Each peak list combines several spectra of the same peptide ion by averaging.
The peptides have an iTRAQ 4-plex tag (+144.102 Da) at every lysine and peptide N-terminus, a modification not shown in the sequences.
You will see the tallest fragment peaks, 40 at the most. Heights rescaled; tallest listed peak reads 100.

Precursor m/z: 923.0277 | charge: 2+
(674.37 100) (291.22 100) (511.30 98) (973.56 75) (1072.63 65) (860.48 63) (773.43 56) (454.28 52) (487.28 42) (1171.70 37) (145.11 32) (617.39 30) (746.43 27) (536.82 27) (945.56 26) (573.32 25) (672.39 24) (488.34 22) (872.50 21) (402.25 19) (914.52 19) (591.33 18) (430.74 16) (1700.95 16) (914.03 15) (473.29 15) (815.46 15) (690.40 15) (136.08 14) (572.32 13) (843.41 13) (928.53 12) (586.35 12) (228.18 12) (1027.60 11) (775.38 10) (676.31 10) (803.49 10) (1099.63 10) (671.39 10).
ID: AKEENLVVYGYK 0.99
Modifications: only the fixed ones
Formula: C77[13C]9H137N18[15N]3O23
Share of listed intensity explained: 81%
Backbone bonds with an ion: 11 of 11
Assignments:
291.22	y1+
454.28	y2+
511.30	y3+
674.37	y4+
773.43	y5+
872.50	y6+
1099.63	y8+
815.46	y11++
488.34	b2+
617.39	b3+
746.43	b4+
860.48	b5+
973.56	b6+
487.28	b6++
1072.63	b7+
536.82	b7++
1171.70	b8+
586.35	b8++
945.56	a6+
914.03	precursor-H2O++
914.52	precursor-NH3++
402.25	KE internal
136.08	Imm-Y
145.11	intact tag

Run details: Taxon: Plasmodium falciparum. Note that fragmentation was by HCD.